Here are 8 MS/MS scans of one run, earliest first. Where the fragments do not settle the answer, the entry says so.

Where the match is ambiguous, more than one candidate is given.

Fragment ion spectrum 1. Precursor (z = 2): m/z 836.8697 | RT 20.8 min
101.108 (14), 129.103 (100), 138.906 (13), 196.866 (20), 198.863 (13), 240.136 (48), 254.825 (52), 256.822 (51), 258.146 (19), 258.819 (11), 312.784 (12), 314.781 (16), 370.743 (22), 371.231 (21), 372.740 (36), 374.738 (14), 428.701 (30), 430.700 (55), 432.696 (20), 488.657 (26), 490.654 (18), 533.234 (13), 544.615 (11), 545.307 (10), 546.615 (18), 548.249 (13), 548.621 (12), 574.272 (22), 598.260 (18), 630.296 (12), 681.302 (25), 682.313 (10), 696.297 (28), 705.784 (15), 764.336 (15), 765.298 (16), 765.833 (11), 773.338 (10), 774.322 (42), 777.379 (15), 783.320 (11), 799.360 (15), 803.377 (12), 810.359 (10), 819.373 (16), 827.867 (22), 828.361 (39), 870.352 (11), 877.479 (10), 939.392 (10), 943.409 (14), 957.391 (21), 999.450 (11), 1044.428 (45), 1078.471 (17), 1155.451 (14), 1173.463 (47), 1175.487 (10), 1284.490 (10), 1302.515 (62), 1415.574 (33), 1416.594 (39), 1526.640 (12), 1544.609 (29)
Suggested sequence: no reliable match

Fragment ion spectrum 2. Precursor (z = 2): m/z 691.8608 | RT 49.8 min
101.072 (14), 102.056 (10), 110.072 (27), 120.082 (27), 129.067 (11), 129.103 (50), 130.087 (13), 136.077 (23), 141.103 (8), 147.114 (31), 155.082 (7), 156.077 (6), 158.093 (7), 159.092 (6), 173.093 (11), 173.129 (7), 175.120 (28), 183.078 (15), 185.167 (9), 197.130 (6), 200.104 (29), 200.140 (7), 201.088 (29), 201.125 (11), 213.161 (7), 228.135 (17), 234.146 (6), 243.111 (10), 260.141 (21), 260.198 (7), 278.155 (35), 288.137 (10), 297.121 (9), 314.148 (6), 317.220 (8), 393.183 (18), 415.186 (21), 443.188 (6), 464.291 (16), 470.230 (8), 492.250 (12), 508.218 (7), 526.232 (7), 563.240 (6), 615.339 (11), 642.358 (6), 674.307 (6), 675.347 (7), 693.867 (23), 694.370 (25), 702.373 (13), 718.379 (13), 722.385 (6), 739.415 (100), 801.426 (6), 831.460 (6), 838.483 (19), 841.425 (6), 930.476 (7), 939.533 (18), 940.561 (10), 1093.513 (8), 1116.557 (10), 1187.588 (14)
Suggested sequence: EANQTVPPELQR via the M+1 peak
Match probability: 99%
PTMs: none; Monoisotopic mass: 1380.6997 Da; Residues the ladder does not order: E1-A2, N3-Q4, P8-Q11
Annotated peaks:
  101.07 immonium Q
  102.06 a1
  158.09 y1-NH3
  173.09 a2
  175.12 y1
  183.08 b2-H2O
  201.09 b2
  297.12 b3-H2O
  314.15 internal ANQ
  443.19 b4
  526.23 b5-H2O
  642.36 y5
  722.39 y6-NH3
  739.42 y6
  838.48 y7
  939.53 y8

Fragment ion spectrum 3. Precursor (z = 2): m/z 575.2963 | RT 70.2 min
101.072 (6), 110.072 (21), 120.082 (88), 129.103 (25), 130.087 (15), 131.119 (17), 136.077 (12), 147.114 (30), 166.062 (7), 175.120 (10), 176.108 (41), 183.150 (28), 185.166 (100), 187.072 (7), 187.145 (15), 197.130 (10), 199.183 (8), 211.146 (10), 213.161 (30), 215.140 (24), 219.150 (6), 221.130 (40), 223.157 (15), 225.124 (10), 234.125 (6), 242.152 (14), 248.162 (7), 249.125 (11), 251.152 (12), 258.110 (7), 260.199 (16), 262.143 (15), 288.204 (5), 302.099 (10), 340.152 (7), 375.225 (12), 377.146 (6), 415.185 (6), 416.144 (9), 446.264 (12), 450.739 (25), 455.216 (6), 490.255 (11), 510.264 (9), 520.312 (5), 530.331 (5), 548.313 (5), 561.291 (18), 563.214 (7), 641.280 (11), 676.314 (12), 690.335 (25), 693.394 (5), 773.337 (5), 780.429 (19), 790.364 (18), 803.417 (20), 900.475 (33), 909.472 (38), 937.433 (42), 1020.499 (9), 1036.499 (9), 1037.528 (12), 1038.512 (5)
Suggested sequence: IVFNDADLDK
Match probability: 99%
PTMs: none; Monoisotopic mass: 1148.5714 Da; Cleavage: one end was not made by the enzyme; Residues the ladder does not order: none
Annotated peaks:
  120.08 immonium F
  129.10 y1-H2O
  130.09 y1-NH3
  147.11 y1
  185.17 a2
  213.16 b2
  262.14 y2
  302.10 internal DAD
  375.23 y3
  377.15 internal FND
  415.19 internal DADL
  416.14 internal NDAD
  490.26 y4
  561.29 y5
  676.31 y6
  773.34 y7-NH3
  790.36 y7
  937.43 y8
  1036.50 y9

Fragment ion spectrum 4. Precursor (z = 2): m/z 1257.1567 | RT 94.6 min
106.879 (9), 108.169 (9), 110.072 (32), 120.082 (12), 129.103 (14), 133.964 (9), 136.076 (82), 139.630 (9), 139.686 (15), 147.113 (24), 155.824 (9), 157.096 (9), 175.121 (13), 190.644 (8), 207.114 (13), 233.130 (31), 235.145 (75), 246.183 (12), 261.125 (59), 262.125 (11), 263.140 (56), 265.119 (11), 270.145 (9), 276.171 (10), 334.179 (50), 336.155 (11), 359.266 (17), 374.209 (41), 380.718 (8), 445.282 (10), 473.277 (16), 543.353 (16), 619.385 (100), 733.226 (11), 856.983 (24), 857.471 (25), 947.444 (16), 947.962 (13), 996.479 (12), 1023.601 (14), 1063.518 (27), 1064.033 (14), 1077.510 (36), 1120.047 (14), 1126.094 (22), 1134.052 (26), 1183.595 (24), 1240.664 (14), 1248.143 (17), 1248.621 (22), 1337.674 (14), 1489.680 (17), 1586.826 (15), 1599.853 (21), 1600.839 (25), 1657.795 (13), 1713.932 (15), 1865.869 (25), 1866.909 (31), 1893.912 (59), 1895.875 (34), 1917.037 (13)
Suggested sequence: YVAYTSDIGESFRPVAHPYLVK via the M+1 peak
Match probability: 90%
PTMs: none; Monoisotopic mass: 2511.2798 Da; Residues the ladder does not order: Y1-V2, Y4-D7, G9-R13, P14-H17, P18-Y19
Annotated peaks:
  110.07 immonium H
  120.08 immonium F
  129.10 y1-H2O
  136.08 immonium Y
  147.11 y1
  233.13 internal PY-CO
  235.15 a2
  246.18 y2
  261.13 internal PY
  263.14 b2
  265.12 internal YT
  334.18 b3
  336.16 internal AYT
  359.27 y3
  374.21 internal PYL
  473.28 internal PYLV
  619.39 y5
  856.98 y15²⁺
  947.44 b17²⁺
  1023.60 y9
  1077.51 b19²⁺
  1134.05 b20²⁺
  1183.60 b21²⁺
  1248.14 precursor-NH3²⁺
  1489.68 b13
  1599.85 y14
  1893.91 b17

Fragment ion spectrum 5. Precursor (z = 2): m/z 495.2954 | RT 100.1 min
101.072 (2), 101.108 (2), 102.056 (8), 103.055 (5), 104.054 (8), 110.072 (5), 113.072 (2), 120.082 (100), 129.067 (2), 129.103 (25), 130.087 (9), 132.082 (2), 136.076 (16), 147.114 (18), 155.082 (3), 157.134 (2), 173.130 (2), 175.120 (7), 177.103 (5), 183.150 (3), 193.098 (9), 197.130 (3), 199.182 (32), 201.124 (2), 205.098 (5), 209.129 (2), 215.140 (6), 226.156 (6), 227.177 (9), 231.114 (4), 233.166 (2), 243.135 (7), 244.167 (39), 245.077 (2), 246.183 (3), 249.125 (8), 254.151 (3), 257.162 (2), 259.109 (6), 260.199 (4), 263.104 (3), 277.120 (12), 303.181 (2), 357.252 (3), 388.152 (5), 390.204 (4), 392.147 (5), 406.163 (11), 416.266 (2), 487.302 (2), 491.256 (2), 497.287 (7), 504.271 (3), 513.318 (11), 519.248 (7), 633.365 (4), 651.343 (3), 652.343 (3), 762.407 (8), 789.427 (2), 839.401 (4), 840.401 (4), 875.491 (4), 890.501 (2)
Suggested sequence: ILEFEIPK via the M+1 peak
Match probability: 99%
PTMs: none; Monoisotopic mass: 987.5641 Da; Residues the ladder does not order: F4-E5
Annotated peaks:
  101.11 immonium K
  102.06 immonium E
  120.08 immonium F
  129.10 y1-H2O
  130.09 y1-NH3
  147.11 y1
  199.18 a2
  215.14 internal LE-CO
  226.16 y2-H2O
  227.18 b2
  243.14 internal LE
  244.17 y2
  249.13 internal EF-CO
  259.11 internal EF-H2O
  277.12 internal EF
  357.25 y3
  388.15 internal EFE-H2O
  390.20 internal LEF
  406.16 internal EFE
  519.25 internal LEFE
  633.37 y5
  762.41 y6
  875.49 y7

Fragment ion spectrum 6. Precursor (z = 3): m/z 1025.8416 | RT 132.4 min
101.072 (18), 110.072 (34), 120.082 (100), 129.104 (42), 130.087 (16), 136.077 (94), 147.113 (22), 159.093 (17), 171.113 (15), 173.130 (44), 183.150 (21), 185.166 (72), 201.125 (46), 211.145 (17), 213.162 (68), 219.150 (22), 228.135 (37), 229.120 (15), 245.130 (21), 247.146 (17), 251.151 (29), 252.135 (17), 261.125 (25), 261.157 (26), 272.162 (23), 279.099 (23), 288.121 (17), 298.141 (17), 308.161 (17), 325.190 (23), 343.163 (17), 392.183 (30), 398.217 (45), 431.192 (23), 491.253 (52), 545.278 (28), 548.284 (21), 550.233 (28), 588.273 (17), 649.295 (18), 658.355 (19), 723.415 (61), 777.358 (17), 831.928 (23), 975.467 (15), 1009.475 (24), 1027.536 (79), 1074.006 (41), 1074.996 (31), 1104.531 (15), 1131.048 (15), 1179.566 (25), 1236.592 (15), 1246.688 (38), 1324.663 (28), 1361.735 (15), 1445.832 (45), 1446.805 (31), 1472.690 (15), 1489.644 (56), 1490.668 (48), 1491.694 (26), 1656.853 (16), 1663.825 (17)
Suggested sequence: VIYDINPLPTAQFLPDDHFTQVC(+57.02)ENK via the M+1 peak
Match probability: 75%
Runners-up: VIYDIN(+0.98)PLPTAQFLPDDHFTQVC(+57.02)ENK (10%)
Annotated peaks under the best match:
  101.07 immonium Q
  110.07 immonium H
  120.08 immonium F
  129.10 y1-H2O
  130.09 y1-NH3
  136.08 immonium Y
  147.11 y1
  185.17 a2
  213.16 b2
  261.16 y2
  325.19 internal INP
  343.16 internal DIN
  392.18 internal IYD
  431.19 y7-NH3²⁺
  491.25 b4
  545.28 internal PTAQF
  550.23 y4
  649.30 y5
  658.36 internal PTAQFL
  777.36 y6
  1074.01 y18²⁺
  1489.64 y12

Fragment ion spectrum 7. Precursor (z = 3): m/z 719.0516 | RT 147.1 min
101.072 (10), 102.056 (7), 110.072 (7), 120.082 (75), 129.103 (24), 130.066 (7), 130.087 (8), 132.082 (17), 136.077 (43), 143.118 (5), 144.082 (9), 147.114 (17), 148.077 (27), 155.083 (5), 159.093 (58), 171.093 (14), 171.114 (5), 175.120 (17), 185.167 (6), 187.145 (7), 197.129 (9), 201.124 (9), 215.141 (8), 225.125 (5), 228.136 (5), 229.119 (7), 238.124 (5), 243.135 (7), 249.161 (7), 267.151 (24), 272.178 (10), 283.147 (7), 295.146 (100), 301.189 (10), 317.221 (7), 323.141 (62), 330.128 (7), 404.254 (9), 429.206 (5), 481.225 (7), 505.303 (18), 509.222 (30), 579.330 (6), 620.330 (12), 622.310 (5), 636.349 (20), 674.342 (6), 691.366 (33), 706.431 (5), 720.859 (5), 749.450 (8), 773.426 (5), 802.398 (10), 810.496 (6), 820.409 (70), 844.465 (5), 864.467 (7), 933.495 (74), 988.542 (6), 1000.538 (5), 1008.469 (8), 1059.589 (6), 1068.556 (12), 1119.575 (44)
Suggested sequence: EKIEGPFSVVGFDIGGLYAR via the M+1 peak
Match probability: 70%
Annotated peaks:
  102.06 a1
  120.08 immonium F
  136.08 immonium Y
  175.12 y1
  579.33 y5
  636.35 y6
  864.47 y8
  1068.56 y10

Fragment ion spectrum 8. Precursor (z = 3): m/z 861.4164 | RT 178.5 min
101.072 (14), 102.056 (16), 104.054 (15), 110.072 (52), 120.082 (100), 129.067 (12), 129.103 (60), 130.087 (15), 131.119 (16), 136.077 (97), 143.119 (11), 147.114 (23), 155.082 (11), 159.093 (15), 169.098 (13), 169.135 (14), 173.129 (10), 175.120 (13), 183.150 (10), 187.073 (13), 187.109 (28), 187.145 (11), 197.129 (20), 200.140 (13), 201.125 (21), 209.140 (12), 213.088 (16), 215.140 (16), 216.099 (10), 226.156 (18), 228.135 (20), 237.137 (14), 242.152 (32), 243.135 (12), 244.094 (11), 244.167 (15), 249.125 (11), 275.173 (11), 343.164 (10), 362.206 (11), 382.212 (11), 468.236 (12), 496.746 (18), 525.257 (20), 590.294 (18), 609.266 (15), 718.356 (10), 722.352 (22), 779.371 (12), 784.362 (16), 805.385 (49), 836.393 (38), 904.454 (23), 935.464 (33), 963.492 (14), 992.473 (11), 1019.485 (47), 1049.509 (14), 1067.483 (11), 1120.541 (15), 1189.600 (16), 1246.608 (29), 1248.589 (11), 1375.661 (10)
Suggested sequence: HVEENIGGVGGASGAGGIDVSQNNSGAK via the M+1 peak
Match probability: 99%
PTMs: none; Monoisotopic mass: 2580.2164 Da; Residues the ladder does not order: H1-V2, E3-N5, S13-A15, G16-I18, G26-A27
Annotated peaks:
  101.07 immonium Q
  102.06 immonium E
  110.07 immonium H
  129.07 internal GA
  129.10 y1-H2O
  130.09 y1-NH3
  147.11 y1
  169.10 internal VS-H2O
  187.11 internal VS
  200.14 y2-H2O
  201.13 y2-NH3
  209.14 a2
  216.10 internal SQ
  228.14 internal NI
  237.14 b2
  244.09 internal EN
  275.17 y3
  343.16 internal GGID
  362.21 y4
  468.24 b9²⁺
  496.75 b10²⁺
  525.26 b11²⁺
  590.29 y6
  609.27 b5
  718.36 y7
  722.35 b6
  779.37 b7
  805.39 y8
  836.39 b8
  904.45 y9
  935.46 b9
  1019.49 y10
  1049.51 b11
  1120.54 b12
  1246.61 y13

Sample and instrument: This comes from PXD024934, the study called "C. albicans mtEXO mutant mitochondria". The sample was taken from Candida albicans. Experimental condition: material: isolated mitochondria; extract: FASP trypsin digest. The proteins had been digested by trypsin. Setup: LTQ Orbitrap Elite, HCD.